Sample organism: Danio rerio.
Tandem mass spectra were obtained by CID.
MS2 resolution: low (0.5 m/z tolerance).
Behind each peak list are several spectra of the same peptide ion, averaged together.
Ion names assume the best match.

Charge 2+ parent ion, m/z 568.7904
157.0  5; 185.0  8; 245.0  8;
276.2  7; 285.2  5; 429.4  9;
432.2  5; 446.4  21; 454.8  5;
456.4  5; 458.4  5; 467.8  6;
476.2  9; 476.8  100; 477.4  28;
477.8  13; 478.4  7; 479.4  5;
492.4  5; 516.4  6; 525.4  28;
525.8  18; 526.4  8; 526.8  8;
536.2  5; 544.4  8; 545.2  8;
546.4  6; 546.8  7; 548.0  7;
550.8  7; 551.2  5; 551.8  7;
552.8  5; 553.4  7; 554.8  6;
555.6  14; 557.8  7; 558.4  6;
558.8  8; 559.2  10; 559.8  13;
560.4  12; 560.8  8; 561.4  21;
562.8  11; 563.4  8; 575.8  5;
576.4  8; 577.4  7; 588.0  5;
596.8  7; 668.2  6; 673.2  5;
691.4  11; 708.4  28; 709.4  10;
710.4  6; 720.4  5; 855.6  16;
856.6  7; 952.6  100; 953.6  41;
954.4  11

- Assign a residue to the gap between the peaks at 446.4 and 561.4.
  Measured gap 115.0 versus residue mass 115.0: a match to aspartate (D).

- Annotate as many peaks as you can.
  y2+ at 276.2, y4+ at 446.4, y5+ at 561.4, y6+ at 708.4, y7+ at 855.6, y8+ at 952.6, y8++ at 476.8, y9++ at 525.4, b2+ at 185.0, b4+ at 429.4, b5+ at 576.4, b6+ at 691.4, y5-NH3+ at 544.4, b5-H2O+ at 558.4, a7+ at 720.4, p-H2O++ at 559.8, y6+ isotope at 709.4, y7+ isotope at 856.6, y8+ isotope at 953.6

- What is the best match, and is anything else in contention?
  SPPFFDGLTR (very high)

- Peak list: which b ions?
  b2, b4, b5 and b6.

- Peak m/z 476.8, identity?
  That peak, m/z 476.8, is y8++: the last 8 residues (PFFDGLTR), charge 2+.

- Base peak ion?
  The m/z 952.6 peak is y8+, meaning the last 8 residues (PFFDGLTR), charge 1+.